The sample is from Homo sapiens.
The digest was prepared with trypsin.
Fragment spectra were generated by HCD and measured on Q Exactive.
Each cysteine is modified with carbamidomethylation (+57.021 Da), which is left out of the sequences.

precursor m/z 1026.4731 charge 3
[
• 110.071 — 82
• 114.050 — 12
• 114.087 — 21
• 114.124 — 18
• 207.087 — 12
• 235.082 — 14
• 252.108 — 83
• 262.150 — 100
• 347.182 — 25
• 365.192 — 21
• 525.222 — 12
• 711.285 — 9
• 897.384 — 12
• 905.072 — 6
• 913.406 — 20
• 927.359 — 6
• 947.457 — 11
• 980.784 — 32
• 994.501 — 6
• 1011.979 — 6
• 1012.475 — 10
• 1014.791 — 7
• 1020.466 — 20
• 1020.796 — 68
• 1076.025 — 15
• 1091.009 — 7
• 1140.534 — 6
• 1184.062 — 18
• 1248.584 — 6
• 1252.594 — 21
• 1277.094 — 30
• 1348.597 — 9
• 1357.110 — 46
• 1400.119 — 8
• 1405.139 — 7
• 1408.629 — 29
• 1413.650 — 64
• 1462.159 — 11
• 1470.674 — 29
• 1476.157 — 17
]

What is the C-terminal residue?
Arginine (R).

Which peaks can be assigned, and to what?
y2 +SR 262.15, y7 897.38, y10 +ILE 1252.59, y15++ 947.46, y16++ +E 1011.98, y17++ +K 1076.03, y19++ +SE 1184.06, y20++ +E 1248.58, y21++ +G 1277.09, y22++ +C 1357.11, y22+++ 905.07, y23++ +L 1413.65, y24++ +N 1470.67, y24+++ 980.78, b2 +HN 252.11, b3 +L 365.19, b4 +C 525.22, b6 +GE 711.29, b8 +SE 927.36, b15++ 913.41, b18++ +ILE 1091.01, b23++ 1408.63, y22-NH3++ 1348.60, y23-NH3++ 1405.14, y24-NH3++ 1462.16, b2-NH3 235.08, b3-H2O 347.18, b23-NH3++ 1400.12, prec-H2O+++ 1020.47, prec-NH3+++ 1020.80, H immonium 110.07, y16++ M+1 1012.48

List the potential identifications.
* HNLCGESEKEQIREDILENQFMDSR - very high, 99%